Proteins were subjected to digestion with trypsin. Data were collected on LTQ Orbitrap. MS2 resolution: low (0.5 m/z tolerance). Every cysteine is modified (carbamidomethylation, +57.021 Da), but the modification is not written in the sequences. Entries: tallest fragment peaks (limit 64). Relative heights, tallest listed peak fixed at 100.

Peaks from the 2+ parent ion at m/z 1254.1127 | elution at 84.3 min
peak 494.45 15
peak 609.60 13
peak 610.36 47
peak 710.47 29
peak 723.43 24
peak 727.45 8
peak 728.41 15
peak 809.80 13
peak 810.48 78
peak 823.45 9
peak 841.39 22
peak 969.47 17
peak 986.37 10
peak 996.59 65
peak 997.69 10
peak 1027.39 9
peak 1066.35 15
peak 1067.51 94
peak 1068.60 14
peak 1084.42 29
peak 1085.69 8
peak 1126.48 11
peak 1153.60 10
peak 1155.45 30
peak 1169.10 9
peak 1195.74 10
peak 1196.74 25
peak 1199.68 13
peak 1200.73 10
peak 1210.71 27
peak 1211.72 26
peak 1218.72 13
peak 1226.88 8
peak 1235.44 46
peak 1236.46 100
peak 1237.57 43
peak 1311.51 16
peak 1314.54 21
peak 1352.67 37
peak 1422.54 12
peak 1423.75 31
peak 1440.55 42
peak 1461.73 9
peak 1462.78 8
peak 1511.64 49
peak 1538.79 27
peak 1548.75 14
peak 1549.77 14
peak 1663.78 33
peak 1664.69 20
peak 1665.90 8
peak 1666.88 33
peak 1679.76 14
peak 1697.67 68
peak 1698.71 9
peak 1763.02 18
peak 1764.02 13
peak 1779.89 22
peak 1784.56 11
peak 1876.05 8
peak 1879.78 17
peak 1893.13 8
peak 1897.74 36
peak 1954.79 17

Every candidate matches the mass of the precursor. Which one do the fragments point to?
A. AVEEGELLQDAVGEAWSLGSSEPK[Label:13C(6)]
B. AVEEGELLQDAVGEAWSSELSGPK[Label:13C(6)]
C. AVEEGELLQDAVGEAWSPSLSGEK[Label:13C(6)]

A, that is, AVEEGELLQDAVGEAWSLGSSEPK[Label:13C(6)]. Ion matches (b and y): 26 for A, 23 for B and 23 for C.

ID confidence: 0.99
Matched peaks: 1067.51 y10; 810.48 y8; 1697.67 b16; 996.59 y9; 1511.64 b15; 610.36 y6; 1440.55 b14; 1352.67 y13; 1897.74 b18; 1666.88 y16; 1423.75 y14; 1155.45 b11; 1084.42 b10; 710.47 b7-H2O; 1538.79 y15; 1196.74 y11; 723.43 y7; 1779.89 y17; 841.39 b8; 969.47 b9; 1954.79 b19; 1879.78 b18-H2O; 1311.51 b13; 728.41 b7; 1066.35 b10-H2O; 1068.60 y10 M+1; 1679.76 b16-H2O; 1218.72 y23++; 1422.54 b14-H2O; 997.69 y9 M+1; 1698.71 b16 M+1; 1169.10 y22++; 823.45 b8-H2O; 1893.13 y18; 1226.88 a12